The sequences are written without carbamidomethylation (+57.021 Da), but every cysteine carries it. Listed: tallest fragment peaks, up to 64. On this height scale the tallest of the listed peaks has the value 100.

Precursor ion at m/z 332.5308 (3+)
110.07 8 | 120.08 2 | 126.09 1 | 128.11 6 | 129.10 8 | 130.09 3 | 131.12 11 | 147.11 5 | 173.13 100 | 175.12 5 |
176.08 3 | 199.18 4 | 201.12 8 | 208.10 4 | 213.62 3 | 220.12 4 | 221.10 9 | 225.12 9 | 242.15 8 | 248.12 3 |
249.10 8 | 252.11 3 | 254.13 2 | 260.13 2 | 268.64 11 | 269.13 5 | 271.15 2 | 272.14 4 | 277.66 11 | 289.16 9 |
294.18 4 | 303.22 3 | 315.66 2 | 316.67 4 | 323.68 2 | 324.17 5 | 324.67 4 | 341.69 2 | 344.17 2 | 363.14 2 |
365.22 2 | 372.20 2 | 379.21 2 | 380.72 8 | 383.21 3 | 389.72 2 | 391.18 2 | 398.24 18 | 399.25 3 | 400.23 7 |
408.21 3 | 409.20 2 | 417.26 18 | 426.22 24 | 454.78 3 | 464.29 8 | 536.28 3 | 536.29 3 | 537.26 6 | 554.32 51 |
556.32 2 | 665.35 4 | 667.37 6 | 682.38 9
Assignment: SLLQHNRK
Posterior probability: 0.99
Other possibilities: none
Formula: C42H74N16O12 | Calculated mass: 994.5672 Da | Bond coverage: 7 of 7 | Taxon: Homo sapiens
Assignments: y1 (147.11) | y2 (303.22) | y3 (417.26) | y4 (554.32) | y4++ (277.66) | y5 (682.38) | y5++ (341.69) | y6++ (398.24) | y7++ (454.78) | b2 (201.12) | y1-H2O (129.10) | y1-NH3 (130.09) | y3-H2O (399.25) | y3-NH3 (400.23) | y5-NH3 (665.35) | y6-NH3++ (389.72) | a2 (173.13) | int(LQ) (242.15) | int(HN) (252.11) | int(NR) (271.15) | int(LQH) (379.21) | int(HNR) (408.21) | H immonium (110.07)

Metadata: Material from Homo sapiens was analysed. Fragmentation: HCD.